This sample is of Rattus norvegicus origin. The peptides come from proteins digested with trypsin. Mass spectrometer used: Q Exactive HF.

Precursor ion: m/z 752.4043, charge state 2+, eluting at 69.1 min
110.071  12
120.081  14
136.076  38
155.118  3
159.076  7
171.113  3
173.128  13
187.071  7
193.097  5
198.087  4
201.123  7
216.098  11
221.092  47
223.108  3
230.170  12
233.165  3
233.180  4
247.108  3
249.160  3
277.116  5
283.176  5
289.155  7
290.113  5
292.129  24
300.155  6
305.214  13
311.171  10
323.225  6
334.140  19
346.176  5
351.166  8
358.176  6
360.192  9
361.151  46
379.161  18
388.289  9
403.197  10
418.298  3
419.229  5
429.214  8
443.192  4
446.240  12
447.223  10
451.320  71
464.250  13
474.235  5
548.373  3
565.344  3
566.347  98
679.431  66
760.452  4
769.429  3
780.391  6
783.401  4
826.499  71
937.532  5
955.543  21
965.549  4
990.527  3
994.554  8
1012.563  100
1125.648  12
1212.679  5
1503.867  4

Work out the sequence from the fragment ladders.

Taking the precursor at m/z 752.4043 with its charge of 2+, we get a neutral mass of 1502.794 Da.

y series, read from the C-terminus, beginning at water plus a proton (19.018):
y1 451.320: +432.302 = K(+304.21)
y2 566.347: +115.027 = D
y3 679.431: +113.084 = L/I
y4 826.499: +147.068 = F
y5 955.543: +129.044 = E
y6 1012.563: +57.020 = G
y7 1125.648: +113.085 = L/I
y8 1212.679: +87.031 = S
From the final y ion to the whole peptide (MH+): 291.12 = a gap that fits Q + Y (order open)

b series, N-terminal residue first, counted from a proton (1.007):
b2 221.092: +220.085 = a gap that fits G + Y (order open)
b3 292.129: +71.037 = A
b4 379.161: +87.032 = S

Reading, N- to C-terminus: <gap 220.085>ASLGEFLDK(+304.21) (unresolved stretches are given as masses). Each L may be isoleucine.

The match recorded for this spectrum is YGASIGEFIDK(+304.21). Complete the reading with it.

The gap of 220.085 is YG, calculated 220.085.
The peptide's calculated mass is 1502.794 Da.

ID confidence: 99%
Labelled peaks: immonium F (120.08), immonium Y (136.08), int(AS) (159.08), int(IG) (171.11), int(SI-CO) (173.13), int(GE) (187.07), a2 (193.10), int(GAS-H2O) (198.09), int(SI) (201.12), int(GAS) (216.10), b2 (221.09), b3 (292.13), int(IGE) (300.16), cleaved tag (305.21), int(GEF) (334.14), a4 (351.17), b4-H2O (361.15), b4 (379.16), int(IGEF) (447.22), y1 (451.32), b5-H2O (474.24), y2 (566.35), y3 (679.43), y4 (826.50), y5-H2O (937.53), y5 (955.54), y6-H2O (994.55), y6 (1012.56), y7 (1125.65), y8 (1212.68)